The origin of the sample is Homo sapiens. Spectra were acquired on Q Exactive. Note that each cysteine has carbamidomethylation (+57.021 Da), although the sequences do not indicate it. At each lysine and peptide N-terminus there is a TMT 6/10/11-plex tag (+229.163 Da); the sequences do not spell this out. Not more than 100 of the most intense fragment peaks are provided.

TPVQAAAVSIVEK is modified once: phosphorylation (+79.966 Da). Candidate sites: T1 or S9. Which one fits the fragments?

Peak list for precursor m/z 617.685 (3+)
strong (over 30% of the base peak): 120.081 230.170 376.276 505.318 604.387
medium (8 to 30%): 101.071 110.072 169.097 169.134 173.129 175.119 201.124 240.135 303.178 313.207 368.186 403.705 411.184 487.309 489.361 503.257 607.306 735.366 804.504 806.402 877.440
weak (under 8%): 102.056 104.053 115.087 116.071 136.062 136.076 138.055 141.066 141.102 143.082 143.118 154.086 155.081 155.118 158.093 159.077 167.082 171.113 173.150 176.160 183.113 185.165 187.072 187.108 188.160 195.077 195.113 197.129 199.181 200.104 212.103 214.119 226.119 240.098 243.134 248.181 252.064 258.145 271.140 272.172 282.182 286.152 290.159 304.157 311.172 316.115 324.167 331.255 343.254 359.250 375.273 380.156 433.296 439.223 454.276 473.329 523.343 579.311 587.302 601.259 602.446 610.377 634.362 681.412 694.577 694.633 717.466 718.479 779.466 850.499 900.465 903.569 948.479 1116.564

On the basis of b1 at 411.184, b3 at 607.306 and b4 at 735.366, the site that fits is T1, not S9. So it is T1: T(+79.97)PVQAAAVSIVEK.

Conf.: 99%
Assignments:
* 101.071 = imm. Q
* 102.056 = imm. E
* 214.119 = internal AAA
* 230.170 = cleaved tag
* 240.135 = internal AVS-H2O
* 258.145 = internal AVS
* 271.140 = internal QAA
* 376.276 = y1
* 411.184 = b1
* 487.309 = y2-H2O
* 505.318 = y2
* 579.311 = a3
* 604.387 = y3
* 607.306 = b3
* 717.466 = y4
* 718.479 = y4 13C
* 735.366 = b4
* 779.466 = b6-H3PO4
* 804.504 = y5
* 806.402 = b5
* 850.499 = b7-H3PO4
* 877.440 = b6
* 903.569 = y6
* 948.479 = b7
* 1116.564 = b9-H2O